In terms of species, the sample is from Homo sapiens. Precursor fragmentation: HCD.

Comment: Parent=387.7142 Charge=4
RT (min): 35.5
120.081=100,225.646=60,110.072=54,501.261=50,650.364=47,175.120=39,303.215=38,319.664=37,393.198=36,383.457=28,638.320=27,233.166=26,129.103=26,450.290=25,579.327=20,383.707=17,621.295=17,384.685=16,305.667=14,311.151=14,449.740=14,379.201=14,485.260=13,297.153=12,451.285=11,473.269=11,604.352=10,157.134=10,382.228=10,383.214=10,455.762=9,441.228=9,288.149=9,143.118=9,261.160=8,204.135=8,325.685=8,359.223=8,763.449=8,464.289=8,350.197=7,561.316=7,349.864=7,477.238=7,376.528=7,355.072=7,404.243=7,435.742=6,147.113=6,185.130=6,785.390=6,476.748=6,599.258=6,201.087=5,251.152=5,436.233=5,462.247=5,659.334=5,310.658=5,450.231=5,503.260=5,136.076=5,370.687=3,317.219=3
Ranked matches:
  RMVNHFIAEFKR	99%
Monoisotopic mass: 1546.8191 Da
Matched intensity: 78%
Protein's organism: Homo sapiens
Order not fixed by the main ion series: R1-M2, V3-N4
Labelled peaks: {"110.072": "Imm-H", "120.081": "Imm-F", "157.134": "int(IA-CO)", "175.120": "y1", "185.130": "int(IA)", "201.087": "int(AE)", "225.646": "y3++", "233.166": "int(FI-CO)", "261.160": "int(FI)", "288.149": "b2", "303.215": "y2", "310.658": "b5-H2O++", "311.151": "b5-NH3++", "319.664": "b5++", "325.685": "y5++", "349.864": "y8+++", "350.197": "y8+++ M+1", "359.223": "a3", "382.228": "y6++", "383.214": "prec-H2O++++", "383.457": "prec-NH3++++", "383.707": "prec-NH3++++ M+1", "384.685": "b6-NH3++", "393.198": "b6++", "441.228": "b7-NH3++", "449.740": "b7++", "455.762": "y7++", "473.269": "a4", "476.748": "b8-NH3++", "485.260": "b8++", "501.261": "b4", "561.316": "y4-H2O", "579.327": "y4", "621.295": "b5-NH3", "638.320": "b5", "650.364": "y5", "763.449": "y6", "785.390": "b6"}